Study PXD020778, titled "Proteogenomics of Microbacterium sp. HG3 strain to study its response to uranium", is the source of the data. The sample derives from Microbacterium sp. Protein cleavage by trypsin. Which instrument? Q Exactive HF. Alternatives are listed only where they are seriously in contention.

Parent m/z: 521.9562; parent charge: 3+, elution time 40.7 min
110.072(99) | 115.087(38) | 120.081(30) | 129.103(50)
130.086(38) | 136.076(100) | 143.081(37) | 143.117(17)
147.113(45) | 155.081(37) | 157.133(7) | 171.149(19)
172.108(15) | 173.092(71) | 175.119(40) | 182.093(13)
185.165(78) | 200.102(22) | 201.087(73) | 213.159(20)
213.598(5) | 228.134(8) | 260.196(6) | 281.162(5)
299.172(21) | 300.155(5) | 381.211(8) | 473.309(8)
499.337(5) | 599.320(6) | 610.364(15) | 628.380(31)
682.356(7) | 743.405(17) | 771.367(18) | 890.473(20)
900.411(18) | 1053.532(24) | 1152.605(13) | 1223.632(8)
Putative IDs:
- IVQAVYFDERPVK [99%]
Monoisotopic mass: 1562.8457 Da; Intensity explained: 51%; Bonds covered: 9 of 12
Peak identities: immonium F at 120.081 | y1-H2O at 129.103 | y1-NH3 at 130.086 | immonium Y at 136.076 | y1 at 147.113 | int QA-CO at 172.108 | a2 at 185.165 | int QA at 200.102 | b2 at 213.159 | int VQ at 228.134 | int VQA at 299.172 | y4 at 499.337 | y5-H2O at 610.364 | y5 at 628.380 | y6 at 743.405 | y7 at 890.473 | y8 at 1053.532 | y9 at 1152.605 | y10 at 1223.632